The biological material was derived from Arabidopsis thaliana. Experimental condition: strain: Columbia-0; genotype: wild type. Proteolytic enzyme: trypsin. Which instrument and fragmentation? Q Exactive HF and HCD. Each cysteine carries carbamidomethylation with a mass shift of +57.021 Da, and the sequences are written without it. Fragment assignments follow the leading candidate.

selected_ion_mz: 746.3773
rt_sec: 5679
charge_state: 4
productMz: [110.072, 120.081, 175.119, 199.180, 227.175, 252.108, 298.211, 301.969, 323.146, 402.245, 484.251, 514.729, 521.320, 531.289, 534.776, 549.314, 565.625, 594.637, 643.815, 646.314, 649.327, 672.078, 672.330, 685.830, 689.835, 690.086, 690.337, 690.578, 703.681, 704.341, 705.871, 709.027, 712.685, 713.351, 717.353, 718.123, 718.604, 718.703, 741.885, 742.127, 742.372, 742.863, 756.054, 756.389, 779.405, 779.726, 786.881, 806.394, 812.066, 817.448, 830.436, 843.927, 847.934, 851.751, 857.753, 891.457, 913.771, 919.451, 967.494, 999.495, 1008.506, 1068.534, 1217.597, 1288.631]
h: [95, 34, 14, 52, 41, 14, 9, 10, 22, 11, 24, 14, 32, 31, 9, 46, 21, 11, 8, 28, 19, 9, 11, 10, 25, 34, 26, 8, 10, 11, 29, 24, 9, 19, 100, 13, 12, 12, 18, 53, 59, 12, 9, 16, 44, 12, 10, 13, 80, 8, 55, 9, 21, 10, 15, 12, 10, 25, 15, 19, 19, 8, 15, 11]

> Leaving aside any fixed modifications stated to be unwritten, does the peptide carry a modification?
No, there is none to report.

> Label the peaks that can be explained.
y1 +R = 175.12, y3 +IN = 402.25, y4 +E = 531.29, y5 +D = 646.31, y6 +A = 717.35, y7 +L = 830.44, y9 +TH = 1068.53, y9^2 = 534.78, y11^2 +TQ = 649.33, y12^2 +L = 705.87, y13^2 +F = 779.41, y14^2 +H = 847.93, y14^3 = 565.63, y15^2 +S = 891.46, y15^3 = 594.64, y21^2 = 1217.60, y21^3 = 812.07, y22^3 +H = 857.75, y23^4 +N = 672.08, y24^3 +A = 919.45, y24^4 = 689.84, b2 +LL = 227.18, b3 +A = 298.21, b5 +NH = 549.31, b9 = 967.49, b9^2 = 484.25, b12 +SFS = 1288.63, b13^2 +H = 713.35, b14^2 +F = 786.88, b18^2 = 1008.51, b20^3 +HL = 756.05, b21^3 +A = 779.73, b13-H2O^2 = 704.34, b18-H2O^2 = 999.50, a2 = 199.18, a5 = 521.32, precursor-H2O^4 = 741.89, precursor-NH3^4 = 742.13, int(NH) = 252.11, int(ANH) = 323.15, imm(H) = 110.07, imm(F) = 120.08, y23^4 M+1 = 672.33, y24^4 M+1 = 690.09, y24^4 M+2 = 690.34, precursor-NH3^4 M+1 = 742.37, b20^3 M+1 = 756.39

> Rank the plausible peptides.
LLANHPSFSSFSHFLTQTHLADEINR
Certainty: very strong, 99%